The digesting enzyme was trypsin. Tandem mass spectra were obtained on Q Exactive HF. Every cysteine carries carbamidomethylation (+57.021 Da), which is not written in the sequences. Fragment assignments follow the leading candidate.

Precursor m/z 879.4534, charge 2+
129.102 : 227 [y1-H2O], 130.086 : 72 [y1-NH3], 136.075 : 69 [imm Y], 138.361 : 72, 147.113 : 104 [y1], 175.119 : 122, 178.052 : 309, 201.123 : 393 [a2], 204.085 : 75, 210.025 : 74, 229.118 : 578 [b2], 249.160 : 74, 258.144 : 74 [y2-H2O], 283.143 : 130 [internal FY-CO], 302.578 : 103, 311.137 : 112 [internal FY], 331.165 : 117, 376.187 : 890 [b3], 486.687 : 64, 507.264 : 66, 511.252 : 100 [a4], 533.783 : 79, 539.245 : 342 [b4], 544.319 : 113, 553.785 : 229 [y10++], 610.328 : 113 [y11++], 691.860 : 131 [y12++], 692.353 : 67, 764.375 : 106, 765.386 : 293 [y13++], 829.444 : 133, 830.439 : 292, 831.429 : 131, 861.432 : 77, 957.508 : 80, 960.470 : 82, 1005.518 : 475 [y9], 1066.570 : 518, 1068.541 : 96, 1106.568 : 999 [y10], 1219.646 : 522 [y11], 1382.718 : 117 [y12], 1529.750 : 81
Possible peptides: {"DIFYITGSSKEQLEK": "good"}
PTMs: none; Molecular formula: C79H124N18O27; Share of listed intensity explained: 67%; Bonds covered: 6 of 14; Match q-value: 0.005; Precursor neutral mass: 1756.892 Da